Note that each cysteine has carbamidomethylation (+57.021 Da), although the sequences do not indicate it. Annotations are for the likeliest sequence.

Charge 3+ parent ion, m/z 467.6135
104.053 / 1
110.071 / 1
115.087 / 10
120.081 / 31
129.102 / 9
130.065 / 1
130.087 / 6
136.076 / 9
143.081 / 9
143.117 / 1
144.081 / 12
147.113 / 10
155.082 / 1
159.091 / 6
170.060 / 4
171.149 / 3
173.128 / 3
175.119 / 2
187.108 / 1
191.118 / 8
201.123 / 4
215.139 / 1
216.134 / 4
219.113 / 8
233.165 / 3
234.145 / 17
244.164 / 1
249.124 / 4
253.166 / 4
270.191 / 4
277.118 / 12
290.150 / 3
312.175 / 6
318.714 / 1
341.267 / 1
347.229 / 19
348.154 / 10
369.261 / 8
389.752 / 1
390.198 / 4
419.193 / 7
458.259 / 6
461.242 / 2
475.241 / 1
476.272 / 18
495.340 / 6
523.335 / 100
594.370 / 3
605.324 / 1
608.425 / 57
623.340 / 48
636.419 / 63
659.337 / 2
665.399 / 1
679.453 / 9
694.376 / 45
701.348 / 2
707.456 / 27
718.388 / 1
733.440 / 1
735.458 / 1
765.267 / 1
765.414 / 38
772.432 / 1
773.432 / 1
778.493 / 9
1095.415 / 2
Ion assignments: y1 147.113, y2 234.145, y3 347.229, y4 476.272, y5 623.340, y5²⁺ 312.175, y6 694.376, y7 765.414, b2 270.191, b3 369.261, b5 523.335, b6 636.419, b6²⁺ 318.714, b7 707.456, b8 778.493, b8²⁺ 389.752, y1-H2O 129.102, y1-NH3 130.087, y2-H2O 216.134, y4-H2O 458.259, y5-H2O 605.324, b2-NH3 253.166, a3 341.267, a5 495.340, a6 608.425, internal AA-CO 115.087, internal AA 143.081, internal PG 155.082, internal LS-CO 173.128, internal AF-CO 191.118, internal LS 201.123, internal AF 219.113, internal FE-CO 249.124, internal FE 277.118, internal AAF 290.150, internal AFE 348.154, internal AAFE 419.193, internal AFEL 461.242, imm. F 120.081
Putative IDs:
1) IRVPGIAAFELSK (confidence 99%)
Modifications: none | Formula: C65H109N17O17 | Monoisotopic mass: 1399.8187 Da | Precursor mass error: -0.0 ppm | Matched intensity: 89% | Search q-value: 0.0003 | Observed mass: 1399.819 Da | Residues the ladder does not order: I1-R2, P4-G5

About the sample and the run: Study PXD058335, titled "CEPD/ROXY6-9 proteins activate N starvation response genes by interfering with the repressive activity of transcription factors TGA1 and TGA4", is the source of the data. Sample from Arabidopsis thaliana. Experimental condition: strain: Col-0; material: root; treatment: biotin 150 µM, 1 h; extract: streptavidin pull-down of biotinylated proteins. The protease used was trypsin. Data acquired on Q Exactive HF. Fragment m/z values are singly charged equivalents where a charge could be assigned, and as recorded otherwise.